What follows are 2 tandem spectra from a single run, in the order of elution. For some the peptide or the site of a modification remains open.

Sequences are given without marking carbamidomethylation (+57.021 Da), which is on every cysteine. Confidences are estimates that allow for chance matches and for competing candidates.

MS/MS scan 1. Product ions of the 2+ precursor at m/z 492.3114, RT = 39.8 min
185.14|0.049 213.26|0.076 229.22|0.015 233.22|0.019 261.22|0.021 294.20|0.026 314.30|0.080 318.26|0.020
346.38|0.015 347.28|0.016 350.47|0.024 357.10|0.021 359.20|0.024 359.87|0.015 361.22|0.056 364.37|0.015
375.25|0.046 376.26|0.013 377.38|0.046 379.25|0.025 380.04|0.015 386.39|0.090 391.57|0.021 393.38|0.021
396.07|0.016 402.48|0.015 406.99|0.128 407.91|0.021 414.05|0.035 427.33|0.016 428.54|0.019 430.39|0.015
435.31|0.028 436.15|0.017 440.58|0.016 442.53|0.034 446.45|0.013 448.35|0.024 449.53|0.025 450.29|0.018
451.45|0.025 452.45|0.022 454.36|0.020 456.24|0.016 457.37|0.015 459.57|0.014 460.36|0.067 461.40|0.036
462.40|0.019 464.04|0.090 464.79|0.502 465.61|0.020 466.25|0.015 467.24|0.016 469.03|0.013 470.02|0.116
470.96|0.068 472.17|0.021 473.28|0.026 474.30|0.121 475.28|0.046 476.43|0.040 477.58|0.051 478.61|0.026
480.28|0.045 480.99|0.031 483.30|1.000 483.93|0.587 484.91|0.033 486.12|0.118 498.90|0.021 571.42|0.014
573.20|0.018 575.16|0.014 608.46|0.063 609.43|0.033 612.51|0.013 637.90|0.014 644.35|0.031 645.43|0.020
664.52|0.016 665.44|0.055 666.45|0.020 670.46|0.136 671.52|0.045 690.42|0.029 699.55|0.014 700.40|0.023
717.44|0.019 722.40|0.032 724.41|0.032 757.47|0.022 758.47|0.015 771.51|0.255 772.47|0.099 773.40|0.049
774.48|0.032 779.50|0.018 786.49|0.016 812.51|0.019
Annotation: no ion series assigned
Top candidate: unknown

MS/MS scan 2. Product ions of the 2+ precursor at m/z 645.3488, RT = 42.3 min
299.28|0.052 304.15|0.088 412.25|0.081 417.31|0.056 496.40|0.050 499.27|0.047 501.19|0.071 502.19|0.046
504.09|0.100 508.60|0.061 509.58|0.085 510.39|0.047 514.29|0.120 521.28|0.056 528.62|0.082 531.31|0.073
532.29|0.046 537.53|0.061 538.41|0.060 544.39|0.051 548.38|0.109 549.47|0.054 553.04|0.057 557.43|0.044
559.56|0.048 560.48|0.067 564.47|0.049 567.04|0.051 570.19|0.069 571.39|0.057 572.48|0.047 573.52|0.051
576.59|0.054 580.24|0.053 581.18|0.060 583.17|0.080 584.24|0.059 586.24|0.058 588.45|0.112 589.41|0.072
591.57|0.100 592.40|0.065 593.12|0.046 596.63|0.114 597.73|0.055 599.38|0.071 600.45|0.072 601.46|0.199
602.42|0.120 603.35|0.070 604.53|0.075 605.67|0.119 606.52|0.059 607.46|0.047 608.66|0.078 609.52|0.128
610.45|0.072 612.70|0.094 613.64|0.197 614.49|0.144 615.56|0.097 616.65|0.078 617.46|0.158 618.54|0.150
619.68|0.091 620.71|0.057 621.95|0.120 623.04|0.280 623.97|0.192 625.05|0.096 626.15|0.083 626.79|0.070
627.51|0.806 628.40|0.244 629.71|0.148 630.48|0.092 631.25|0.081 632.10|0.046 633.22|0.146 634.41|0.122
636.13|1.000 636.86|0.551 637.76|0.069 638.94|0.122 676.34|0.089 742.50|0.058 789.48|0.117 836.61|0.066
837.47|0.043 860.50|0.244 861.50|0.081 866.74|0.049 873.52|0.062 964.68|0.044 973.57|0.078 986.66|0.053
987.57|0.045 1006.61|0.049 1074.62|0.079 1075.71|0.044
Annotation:
y2 +ER 304.15
y3 +L 417.31
y4 +M 548.38
y5 +Q 676.34
y6 +L 789.48
y7 +A 860.50
y8 +I 973.57
y9 +T 1074.62
y10 2+ +T 588.45
b5 501.19
b7 +LQ 742.50
b8 +M 873.52
b9 +L 986.66
y4-NH3 531.31
b3-H2O 299.28
b4-H2O 412.25
precursor-H2O 2+ 636.13
y7 M+1 861.50
y9 M+1 1075.71
Top candidate: NTTIALQMLER
How sure: very high

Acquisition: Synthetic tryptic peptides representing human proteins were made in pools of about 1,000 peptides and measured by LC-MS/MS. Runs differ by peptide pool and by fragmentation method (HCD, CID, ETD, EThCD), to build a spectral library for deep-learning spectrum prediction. Instrument = Orbitrap Fusion ETD; fragmentation = CID. The fragment scans are low resolution (about ±0.5 m/z). Origin: chemical peptide synthesis.